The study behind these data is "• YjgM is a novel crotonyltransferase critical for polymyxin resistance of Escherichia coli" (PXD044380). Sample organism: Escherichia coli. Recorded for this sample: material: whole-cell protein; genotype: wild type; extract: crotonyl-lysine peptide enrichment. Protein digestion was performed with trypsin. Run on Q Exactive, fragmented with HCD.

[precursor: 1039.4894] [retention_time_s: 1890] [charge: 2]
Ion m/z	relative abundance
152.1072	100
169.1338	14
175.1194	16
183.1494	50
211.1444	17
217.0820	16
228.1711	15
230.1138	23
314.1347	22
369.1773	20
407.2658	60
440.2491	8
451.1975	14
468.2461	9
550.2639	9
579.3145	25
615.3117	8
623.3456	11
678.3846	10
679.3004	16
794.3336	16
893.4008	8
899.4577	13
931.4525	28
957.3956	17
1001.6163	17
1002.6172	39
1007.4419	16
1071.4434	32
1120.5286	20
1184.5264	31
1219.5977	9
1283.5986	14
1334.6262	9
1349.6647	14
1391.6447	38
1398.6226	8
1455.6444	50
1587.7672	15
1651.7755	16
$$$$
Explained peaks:
* 175.1194 = y1 +R
* 451.1975 = y3 +M[+15.9949]E
* 550.2639 = y4 +V
* 679.3004 = y5 +E
* 794.3336 = y6 +D
* 957.3956 = y7 +Y
* 1071.4434 = y8 +N
* 1184.5264 = y9 +L
* 1283.5986 = y10 +V
* 1398.6226 = y11 +D
* 1455.6444 = y12 +G
* 1651.7755 = y13 +K[+68.0262]
* 931.4525 = y15 2+ +PI
* 217.0820 = b2 +SE
* 314.1347 = b3 +P
* 623.3456 = b5 +IK[+68.0262]
* 615.3117 = y5-CH4SO
* 893.4008 = y7-CH4SO
* 1007.4419 = y8-CH4SO
* 1120.5286 = y9-CH4SO
* 1219.5977 = y10-CH4SO
* 1334.6262 = y11-CH4SO
* 1391.6447 = y12-CH4SO
* 1587.7672 = y13-CH4SO
* 899.4577 = y15-CH4SO 2+
* 369.1773 = internal K[+68.0262]GD
* 407.2658 = internal PIK[+68.0262]
* 468.2461 = internal K[+68.0262]GDV
* 579.3145 = internal PIK[+68.0262]GD
* 678.3846 = internal PIK[+68.0262]GDV
Interpretation: SEPIK[+68.0262]GDVLNYDEVM[+15.9949]ER (prob. 99%)
Mods: crotonylation on K5 and oxidation on M15; Chemical formula: C89H140N22O33S; Monoisotopic mass: 2076.9674 Da; Matched intensity: 66%; Backbone bonds with an ion: 14 of 16; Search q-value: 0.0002; Protein: Formate acetyltransferase 1 (pflB, P09373); Taxon: Escherichia coli; Precursor neutral mass: 2076.964 Da; Order not shown by the fragments: S1-E2, M15-E16